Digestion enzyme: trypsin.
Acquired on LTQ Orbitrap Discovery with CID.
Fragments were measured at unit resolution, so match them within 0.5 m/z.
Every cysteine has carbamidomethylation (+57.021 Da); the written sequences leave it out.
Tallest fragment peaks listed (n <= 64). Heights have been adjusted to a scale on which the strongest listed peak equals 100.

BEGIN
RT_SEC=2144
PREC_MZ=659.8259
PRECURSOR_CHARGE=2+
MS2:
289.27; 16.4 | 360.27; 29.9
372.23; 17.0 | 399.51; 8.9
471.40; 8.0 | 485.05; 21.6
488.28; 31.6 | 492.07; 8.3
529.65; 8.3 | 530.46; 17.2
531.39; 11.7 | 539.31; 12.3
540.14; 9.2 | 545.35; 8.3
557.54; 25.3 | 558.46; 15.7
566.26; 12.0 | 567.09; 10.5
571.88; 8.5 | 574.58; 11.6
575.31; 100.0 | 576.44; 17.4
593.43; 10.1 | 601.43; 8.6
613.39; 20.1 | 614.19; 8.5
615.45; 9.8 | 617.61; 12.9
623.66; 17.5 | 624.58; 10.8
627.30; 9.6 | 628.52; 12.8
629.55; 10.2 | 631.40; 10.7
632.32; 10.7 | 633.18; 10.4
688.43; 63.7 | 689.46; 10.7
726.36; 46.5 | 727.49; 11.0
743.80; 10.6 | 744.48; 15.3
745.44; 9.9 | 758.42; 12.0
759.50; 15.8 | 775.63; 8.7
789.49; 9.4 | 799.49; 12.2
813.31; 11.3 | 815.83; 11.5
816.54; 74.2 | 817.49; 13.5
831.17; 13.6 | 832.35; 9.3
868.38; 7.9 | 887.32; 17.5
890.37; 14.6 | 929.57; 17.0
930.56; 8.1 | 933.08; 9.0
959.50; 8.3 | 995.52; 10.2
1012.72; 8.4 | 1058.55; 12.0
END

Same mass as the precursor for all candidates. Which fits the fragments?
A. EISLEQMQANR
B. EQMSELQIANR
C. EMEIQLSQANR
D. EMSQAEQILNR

C, peptide EMEIQLSQANR.

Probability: 0.99
Annotated peaks:
mz,ion
575.31,y5
816.54,y7
688.43,y6
726.36,b6-H2O
488.28,y4
360.27,y3
613.39,b5-H2O
576.44,y5 M+1
372.23,b3-H2O
929.57,y8
289.27,y2
744.48,b6
817.49,y7 M+1
799.49,y7-NH3
1058.55,y9
727.49,b6-H2O M+1
631.40,b5
689.46,y6 M+1
959.50,b8
930.56,y8 M+1
471.40,y4-NH3